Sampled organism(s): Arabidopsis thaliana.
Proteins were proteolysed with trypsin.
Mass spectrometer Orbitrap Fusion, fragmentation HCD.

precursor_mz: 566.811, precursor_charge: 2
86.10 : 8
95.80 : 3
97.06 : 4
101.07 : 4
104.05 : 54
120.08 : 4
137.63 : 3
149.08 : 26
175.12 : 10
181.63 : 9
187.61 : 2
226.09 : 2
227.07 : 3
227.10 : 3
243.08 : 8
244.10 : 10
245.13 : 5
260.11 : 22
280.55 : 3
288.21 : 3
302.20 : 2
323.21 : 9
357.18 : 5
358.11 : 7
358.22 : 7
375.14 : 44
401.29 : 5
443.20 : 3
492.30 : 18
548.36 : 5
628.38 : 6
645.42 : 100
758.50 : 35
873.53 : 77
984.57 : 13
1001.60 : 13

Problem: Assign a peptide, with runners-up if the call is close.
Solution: MQDLPFLLR [99%]

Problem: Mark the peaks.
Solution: immonium L/I (86.10), immonium Q (101.07), immonium M (104.05), immonium F (120.08), y1 (175.12), b2-NH3 (243.08), internal QD (244.10), internal PF (245.13), b2 (260.11), y2 (288.21), y5²⁺ (323.21), internal QDL (357.18), b3-NH3 (358.11), internal LPF (358.22), b3 (375.14), y3 (401.29), y8-H2O²⁺ (492.30), y4 (548.36), y5 (645.42), y6 (758.50), y7 (873.53), y8-NH3 (984.57), y8 (1001.60)

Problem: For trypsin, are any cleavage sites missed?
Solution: Missed cleavages: none.